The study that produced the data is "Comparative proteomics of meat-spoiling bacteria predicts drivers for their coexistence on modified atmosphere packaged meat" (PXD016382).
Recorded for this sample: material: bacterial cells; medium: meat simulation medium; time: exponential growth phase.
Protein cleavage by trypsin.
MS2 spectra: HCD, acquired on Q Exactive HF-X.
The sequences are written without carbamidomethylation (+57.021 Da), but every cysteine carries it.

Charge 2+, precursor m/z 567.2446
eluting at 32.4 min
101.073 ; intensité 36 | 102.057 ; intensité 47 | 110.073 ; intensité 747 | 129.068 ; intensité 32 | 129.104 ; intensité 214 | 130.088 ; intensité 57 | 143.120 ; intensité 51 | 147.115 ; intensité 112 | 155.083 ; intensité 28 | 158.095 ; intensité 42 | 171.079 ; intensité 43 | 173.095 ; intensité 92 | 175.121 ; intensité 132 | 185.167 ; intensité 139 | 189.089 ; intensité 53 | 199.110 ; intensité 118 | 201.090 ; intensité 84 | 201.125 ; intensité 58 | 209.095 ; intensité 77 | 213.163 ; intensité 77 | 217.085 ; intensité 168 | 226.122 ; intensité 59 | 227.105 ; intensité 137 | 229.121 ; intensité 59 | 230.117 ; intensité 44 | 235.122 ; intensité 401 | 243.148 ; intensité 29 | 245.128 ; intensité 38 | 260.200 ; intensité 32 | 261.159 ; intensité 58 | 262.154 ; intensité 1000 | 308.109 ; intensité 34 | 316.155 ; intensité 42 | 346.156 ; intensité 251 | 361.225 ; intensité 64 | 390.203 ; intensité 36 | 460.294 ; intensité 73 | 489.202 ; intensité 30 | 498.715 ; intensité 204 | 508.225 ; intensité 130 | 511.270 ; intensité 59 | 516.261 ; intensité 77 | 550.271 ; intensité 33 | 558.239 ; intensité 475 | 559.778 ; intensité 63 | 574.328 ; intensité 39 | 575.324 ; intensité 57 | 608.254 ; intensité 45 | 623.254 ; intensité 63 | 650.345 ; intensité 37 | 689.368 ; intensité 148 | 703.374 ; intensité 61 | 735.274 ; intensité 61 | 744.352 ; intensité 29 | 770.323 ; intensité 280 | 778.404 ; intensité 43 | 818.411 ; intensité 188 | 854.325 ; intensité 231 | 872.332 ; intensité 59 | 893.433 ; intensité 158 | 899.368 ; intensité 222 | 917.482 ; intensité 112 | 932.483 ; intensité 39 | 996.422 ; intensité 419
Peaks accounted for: 175.12 = y1 +R, 262.15 = y2 +S, 508.23 = y4 +MD, 623.25 = y5 +D, 770.32 = y6 +F, 899.37 = y7 +E, 996.42 = y8 +P, 498.72 = y8++, 235.12 = b2 +HP, 872.33 = b7, 158.10 = y1-NH3, 245.13 = y2-NH3, 346.16 = b3-H2O, 608.25 = b5-H2O, 854.33 = b7-H2O, 558.24 = prec-H2O++, 199.11 = internal-PE-CO, 209.10 = internal-PE-H2O, 227.11 = internal-PE, 489.20 = internal-PEFD, 735.27 = internal-PEFDMD, 102.06 = E immonium, 110.07 = H immonium
Leading candidate: HPEFDMDSR
Conf.: 0.99
Modified residues: none; Monoisotopic mass: 1132.4608 Da; Explained intensity: 64%; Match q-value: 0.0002; From protein: Fructose-1,6-bisphosphatase class 3 (fbp, A0AAW9K4C8); Protein positions: 327-335; Protein's organism: Carnobacterium maltaromaticum; Order taken from the database: M6-D7